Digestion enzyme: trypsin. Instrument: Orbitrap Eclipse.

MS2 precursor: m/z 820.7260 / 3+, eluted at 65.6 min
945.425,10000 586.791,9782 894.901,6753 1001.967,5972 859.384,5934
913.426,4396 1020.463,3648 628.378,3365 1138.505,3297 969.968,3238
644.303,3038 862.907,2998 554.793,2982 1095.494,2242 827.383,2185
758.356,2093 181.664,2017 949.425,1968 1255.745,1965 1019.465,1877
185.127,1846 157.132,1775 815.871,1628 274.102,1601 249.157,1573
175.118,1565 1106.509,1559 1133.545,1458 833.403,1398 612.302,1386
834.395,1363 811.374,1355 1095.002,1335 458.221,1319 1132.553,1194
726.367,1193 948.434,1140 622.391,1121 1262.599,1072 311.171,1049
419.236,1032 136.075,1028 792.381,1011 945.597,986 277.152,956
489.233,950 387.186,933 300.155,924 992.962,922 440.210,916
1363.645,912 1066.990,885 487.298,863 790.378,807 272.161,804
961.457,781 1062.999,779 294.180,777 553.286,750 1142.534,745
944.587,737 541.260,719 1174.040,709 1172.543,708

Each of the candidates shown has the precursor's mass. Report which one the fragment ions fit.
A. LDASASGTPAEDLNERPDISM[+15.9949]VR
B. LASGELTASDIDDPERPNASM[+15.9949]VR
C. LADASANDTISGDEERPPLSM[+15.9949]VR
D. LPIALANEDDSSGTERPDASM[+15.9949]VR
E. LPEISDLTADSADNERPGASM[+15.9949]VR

Candidate B.

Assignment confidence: 99%
Labelled peaks: 175.118 -> y1+, 790.378 -> y7+, 586.791 -> y10++, 644.303 -> y11++, 758.356 -> y13++, 815.871 -> y14++, 859.384 -> y15++, 894.901 -> y16++, 945.425 -> y17++, 1001.967 -> y18++, 1095.002 -> y20++, 1138.505 -> y21++, 1174.040 -> y22++, 185.127 -> b2+, 272.161 -> b3+, 458.221 -> b5+, 1020.463 -> b20++, 387.186 -> y7-NH3++, 554.793 -> y10-CH4SO++, 612.302 -> y11-CH4SO++, 862.907 -> y16-CH4SO++, 913.426 -> y17-CH4SO++, 969.968 -> y18-CH4SO++, 992.962 -> y18-H2O++, 1062.999 -> y20-CH4SO++, 1106.509 -> y21-CH4SO++, 311.171 -> b4-H2O+, 440.210 -> b5-H2O+, 553.286 -> b6-H2O+, 827.383 -> b16-NH3++, 157.132 -> a2+, 274.102 -> int(SGE), 300.155 -> int(GEL)
Apparently also in the isolation window: LYTELADSQSNELR (2+, m/z 819.90): 277.152 -> b2+, 833.403 -> y7+, 948.434 -> y8+, 1019.465 -> y9+, 1132.553 -> y10+